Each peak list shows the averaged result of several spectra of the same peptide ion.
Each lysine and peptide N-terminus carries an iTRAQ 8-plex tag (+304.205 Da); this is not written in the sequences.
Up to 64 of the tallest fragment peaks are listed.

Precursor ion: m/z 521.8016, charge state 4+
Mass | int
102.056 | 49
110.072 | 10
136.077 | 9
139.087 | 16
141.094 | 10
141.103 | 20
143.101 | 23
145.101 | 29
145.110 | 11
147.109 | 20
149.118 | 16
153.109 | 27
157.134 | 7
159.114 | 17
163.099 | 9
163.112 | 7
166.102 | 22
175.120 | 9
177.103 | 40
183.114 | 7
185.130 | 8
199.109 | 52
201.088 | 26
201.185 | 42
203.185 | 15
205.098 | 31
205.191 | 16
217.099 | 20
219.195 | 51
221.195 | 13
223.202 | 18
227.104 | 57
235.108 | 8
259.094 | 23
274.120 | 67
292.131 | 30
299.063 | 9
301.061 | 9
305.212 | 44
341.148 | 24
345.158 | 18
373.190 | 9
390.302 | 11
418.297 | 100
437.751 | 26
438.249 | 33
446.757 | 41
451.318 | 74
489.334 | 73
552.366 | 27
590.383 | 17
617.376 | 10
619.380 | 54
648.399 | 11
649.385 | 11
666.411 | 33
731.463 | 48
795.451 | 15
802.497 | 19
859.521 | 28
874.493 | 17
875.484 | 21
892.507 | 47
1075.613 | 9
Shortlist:
#1 IAELAGFSVPENTK | 99%
Modifications: only the fixed ones; Calculated monoisotopic mass: 2083.1775 Da; Share of listed intensity explained: 50%; From protein: Bifunctional aldehyde-alcohol dehydrogenase AdhE (adhE, P0A9Q7); Protein positions: 304-317; Species: Escherichia coli
What each peak is:
* 102.056 = immonium E
* 274.120 = internal GFS-H2O
* 292.131 = internal GFS
* 305.212 = intact tag
* 341.148 = internal PEN
* 390.302 = a1
* 418.297 = b1
* 437.751 = y5-H2O 2+
* 446.757 = y5 2+
* 451.318 = y1
* 489.334 = b2
* 552.366 = y2
* 590.383 = a3
* 648.399 = y3-H2O
* 649.385 = y3-NH3
* 666.411 = y3
* 731.463 = b4
* 795.451 = y4
* 802.497 = b5
* 859.521 = b6
* 874.493 = y5-H2O
* 875.484 = y5-NH3
* 892.507 = y5
* 1075.613 = b8-H2O

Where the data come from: Taxon: Escherichia coli. Fragmentation | HCD.